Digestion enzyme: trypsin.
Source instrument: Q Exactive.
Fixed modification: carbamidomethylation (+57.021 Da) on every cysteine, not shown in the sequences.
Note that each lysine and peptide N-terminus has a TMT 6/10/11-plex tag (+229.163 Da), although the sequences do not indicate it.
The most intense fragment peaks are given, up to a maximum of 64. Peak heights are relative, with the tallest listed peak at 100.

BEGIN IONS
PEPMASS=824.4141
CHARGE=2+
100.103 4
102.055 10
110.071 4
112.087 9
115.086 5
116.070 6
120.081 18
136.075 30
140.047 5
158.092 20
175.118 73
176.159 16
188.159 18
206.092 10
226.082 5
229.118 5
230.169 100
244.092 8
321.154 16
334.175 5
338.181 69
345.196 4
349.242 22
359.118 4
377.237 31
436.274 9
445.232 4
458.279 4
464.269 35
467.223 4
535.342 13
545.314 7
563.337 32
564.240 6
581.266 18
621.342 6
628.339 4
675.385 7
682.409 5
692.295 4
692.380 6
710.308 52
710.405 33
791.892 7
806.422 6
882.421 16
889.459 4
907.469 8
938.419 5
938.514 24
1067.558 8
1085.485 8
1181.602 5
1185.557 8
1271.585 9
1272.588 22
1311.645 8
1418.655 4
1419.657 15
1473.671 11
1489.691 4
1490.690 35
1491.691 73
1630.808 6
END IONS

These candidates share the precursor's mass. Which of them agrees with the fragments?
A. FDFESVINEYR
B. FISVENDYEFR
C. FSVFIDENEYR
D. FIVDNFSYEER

Choice C (FSVFIDENEYR). Matched b and y ions stand at 8 for A, 3 for B, 15 for C and 3 for D.

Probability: 99%
Ions assigned: 102.055 = Imm-E, 112.087 = Imm-R-NH3, 120.081 = Imm-F, 136.075 = Imm-Y, 158.092 = y_1-NH3, 175.118 = y_1, 226.082 = internal EN-H2O, 229.118 = internal ID, 230.169 = cleaved tag, 244.092 = internal EN, 321.154 = y_2-NH3, 334.175 = internal SVF, 338.181 = y_2, 349.242 = a_1, 359.118 = internal DEN, 377.237 = b_1, 436.274 = a_2, 464.269 = b_2, 467.223 = y_3, 535.342 = a_3, 563.337 = b_3, 564.240 = y_4-NH3, 581.266 = y_4, 682.409 = a_4, 692.295 = y_5-H2O, 710.308 = y_5, 710.405 = b_4, 938.419 = y_7, 938.514 = b_6, 1067.558 = b_7, 1085.485 = y_8, 1181.602 = b_8, 1271.585 = y_10